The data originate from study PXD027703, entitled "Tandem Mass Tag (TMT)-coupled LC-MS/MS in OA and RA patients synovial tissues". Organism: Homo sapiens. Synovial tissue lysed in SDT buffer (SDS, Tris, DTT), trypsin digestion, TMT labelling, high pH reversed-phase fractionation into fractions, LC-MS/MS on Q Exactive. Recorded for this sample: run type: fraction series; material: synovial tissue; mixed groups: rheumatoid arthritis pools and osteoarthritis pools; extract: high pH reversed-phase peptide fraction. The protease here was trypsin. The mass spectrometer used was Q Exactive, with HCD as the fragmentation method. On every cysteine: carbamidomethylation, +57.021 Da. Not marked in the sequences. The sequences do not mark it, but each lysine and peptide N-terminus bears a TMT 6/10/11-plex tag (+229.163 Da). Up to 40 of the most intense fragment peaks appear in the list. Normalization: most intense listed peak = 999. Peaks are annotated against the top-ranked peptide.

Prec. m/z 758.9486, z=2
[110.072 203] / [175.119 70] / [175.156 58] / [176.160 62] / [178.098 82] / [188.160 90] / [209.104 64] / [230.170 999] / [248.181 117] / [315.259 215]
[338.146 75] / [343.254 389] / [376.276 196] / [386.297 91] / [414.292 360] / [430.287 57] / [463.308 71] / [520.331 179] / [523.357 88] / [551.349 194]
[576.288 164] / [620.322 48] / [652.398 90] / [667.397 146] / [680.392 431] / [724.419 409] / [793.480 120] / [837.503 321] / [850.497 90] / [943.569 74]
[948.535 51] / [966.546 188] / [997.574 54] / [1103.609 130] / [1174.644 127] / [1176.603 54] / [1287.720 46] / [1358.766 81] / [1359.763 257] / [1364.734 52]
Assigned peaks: 110.072 Imm-H | 209.104 internal AH | 230.170 cleaved tag | 315.259 a1 | 338.146 internal AHE | 343.254 b1 | 376.276 y1 | 386.297 a2 | 414.292 b2 | 463.308 y2 | 520.331 y3 | 523.357 a3 | 551.349 b3 | 652.398 a4 | 667.397 y4 | 680.392 b4 | 724.419 y5 | 793.480 b5 | 837.503 y6 | 850.497 b6 | 948.535 y7-18 | 966.546 y7 | 997.574 b7 | 1103.609 y8 | 1174.644 y9
Candidate: LAHEIGFGSK (prob. 0.99)
PTMs: only the fixed ones | Chemical formula: C64[13C]8H115N15[15N]2O18 | Calculated mass: 1515.8815 Da | Precursor mass error: +0.8 ppm | Explained intensity: 80% | From protein: Parkinson disease protein 7 (PARK7, Q99497) | Species: Homo sapiens | Neutral mass: 1515.883 Da | Residues whose order the peaks leave open: none